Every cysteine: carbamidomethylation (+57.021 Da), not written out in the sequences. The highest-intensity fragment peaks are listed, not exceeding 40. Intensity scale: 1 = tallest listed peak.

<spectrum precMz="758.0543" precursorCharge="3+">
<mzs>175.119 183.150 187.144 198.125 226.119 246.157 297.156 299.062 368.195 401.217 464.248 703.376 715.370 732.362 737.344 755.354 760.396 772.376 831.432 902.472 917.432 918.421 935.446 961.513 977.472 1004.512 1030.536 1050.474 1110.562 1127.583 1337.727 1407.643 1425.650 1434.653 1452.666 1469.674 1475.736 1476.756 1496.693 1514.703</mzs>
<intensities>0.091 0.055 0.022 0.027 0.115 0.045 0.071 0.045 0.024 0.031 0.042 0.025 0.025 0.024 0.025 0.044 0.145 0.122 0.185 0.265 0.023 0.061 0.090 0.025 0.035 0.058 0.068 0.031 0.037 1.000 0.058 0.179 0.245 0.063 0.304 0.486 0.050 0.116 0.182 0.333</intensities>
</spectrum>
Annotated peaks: {"y(1) +R": 175.119, "y(2) +A": 246.157, "y(6)": 703.376, "y(7) +G": 760.396, "y(8) +A": 831.432, "y(9) +A": 902.472, "y(10) +Q": 1030.536, "y(11) +P": 1127.583, "y(13) +PI": 1337.727, "b(7)": 772.376, "b(8) +Y": 935.446, "y(11)-17": 1110.562, "b(7)-17": 755.354, "b(8)-18": 917.432, "b(8)-17": 918.421, "internal PQ-28": 198.125, "internal PQ": 226.119, "internal PQA": 297.156, "internal PQAA": 368.195}
Top hit: K[+43.0058]WASAQGYPIPQAAGSLQEAR 0.60 / [+43.0058]-KWASAQGYPIPQAAGSLQEAR 0.25
Same sequence; the site is what is uncertain.
Source protein: ATP-grasp domain-containing protein (HWQ14_13495, A0A7H8UFI1) | Protein positions: 112-132 | Taxon: Enterobacter cloacae

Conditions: Organism(s): Enterobacter cloacae. The digesting enzyme was trypsin. Note that the instrument was Q Exactive Plus. These are deconvoluted peaks, so an ion of higher charge, the precursor included, can appear at its 1+ m/z.